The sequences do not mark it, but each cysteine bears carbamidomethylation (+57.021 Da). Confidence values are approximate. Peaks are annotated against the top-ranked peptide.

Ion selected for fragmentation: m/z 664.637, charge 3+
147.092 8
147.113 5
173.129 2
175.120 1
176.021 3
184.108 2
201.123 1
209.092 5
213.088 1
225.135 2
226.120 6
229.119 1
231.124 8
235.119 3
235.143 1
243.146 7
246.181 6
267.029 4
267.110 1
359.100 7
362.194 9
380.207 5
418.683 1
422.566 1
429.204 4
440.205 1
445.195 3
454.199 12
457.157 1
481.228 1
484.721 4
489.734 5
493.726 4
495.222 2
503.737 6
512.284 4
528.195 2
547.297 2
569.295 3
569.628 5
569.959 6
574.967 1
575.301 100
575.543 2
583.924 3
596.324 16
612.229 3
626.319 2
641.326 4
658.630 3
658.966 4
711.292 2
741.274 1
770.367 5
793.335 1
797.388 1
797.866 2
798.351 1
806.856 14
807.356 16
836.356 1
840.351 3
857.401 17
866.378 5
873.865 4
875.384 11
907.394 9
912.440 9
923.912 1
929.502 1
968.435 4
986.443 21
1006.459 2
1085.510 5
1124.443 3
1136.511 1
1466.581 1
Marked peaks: 986.443 y8 | 857.401 y7 | 807.356 y14(2+)+i | 806.856 y14(2+) | 454.199 b8(2+) | 875.384 y15(2+) | 907.394 b8 | 362.194 b3-H2O | 243.146 b2 | 503.737 b9(2+) | 246.181 y2 | 226.120 b2-NH3 | 147.113 y1 | 770.367 y6 | 866.378 y15-H2O(2+) | 380.207 b3 | 1085.510 y9 | 641.326 y5 | 429.204 y7(2+) | 512.284 y4 | 658.966 p-NH3(3+) | 873.865 b15(2+) | 968.435 y8-H2O | 493.726 y8(2+) | 484.721 y8-H2O(2+) | 445.195 b8-H2O(2+) | 583.924 y15(3+) | 235.119 internal HP | 658.630 p-H2O(3+) | 225.135 b2-H2O | 1006.459 b9 | 528.195 internal PDEDA | 495.222 b9-NH3(2+) | 457.157 internal PDED | 201.123 internal VE-CO | 267.110 internal EH | 836.356 b7 | 213.088 internal PD | 229.119 internal VE | 418.683 b7(2+)
Ranking:
1. NKHPDEDAVESEEHEVK [0.99]
Mods: none
Calculated mass: 1990.8868 Da
Matched intensity: 51%
Bond coverage: 11 of 16
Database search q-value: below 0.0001
Protein: Serine/threonine-protein phosphatase 4 regulatory subunit 2 (Ppp4r2, Q0VGB7)
Position in protein: 230-246
Species: Mus musculus

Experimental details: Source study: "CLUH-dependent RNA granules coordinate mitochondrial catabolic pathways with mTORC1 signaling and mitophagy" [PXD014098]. The specimen is from Mus musculus. Conditions of this sample: material: primary hepatocytes; genotype: liver-specific Cluh knockout. The digest was prepared with trypsin. MS instrument: Q Exactive | fragmentation: HCD.